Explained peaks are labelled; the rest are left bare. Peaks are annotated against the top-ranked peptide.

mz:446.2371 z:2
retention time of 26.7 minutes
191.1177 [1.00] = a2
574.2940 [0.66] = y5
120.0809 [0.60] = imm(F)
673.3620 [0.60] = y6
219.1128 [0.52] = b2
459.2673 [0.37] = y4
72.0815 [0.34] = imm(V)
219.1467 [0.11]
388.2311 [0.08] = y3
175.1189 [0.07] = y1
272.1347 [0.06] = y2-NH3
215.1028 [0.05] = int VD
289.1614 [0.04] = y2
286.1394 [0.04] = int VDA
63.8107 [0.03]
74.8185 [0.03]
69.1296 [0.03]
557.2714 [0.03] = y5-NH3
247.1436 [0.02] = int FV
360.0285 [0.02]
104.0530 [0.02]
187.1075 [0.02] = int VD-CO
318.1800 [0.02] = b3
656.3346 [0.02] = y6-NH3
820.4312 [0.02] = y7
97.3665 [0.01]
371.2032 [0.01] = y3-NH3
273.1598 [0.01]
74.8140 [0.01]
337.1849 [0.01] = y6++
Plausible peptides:
- AFVDAVNR (confidence 99%)
Molecular formula: C39H62N12O12 | Calculated mass: 890.4610 Da | Matched intensity: 94% | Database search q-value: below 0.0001 | Taxon: Paracoccus denitrificans

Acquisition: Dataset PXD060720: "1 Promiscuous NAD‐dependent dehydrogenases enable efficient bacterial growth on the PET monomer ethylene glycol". The biological source of the sample is Paracoccus denitrificans SD1. The sample: material: cells. Proteolytic enzyme: trypsin. Instrument: Orbitrap Exploris 480; fragmentation: HCD.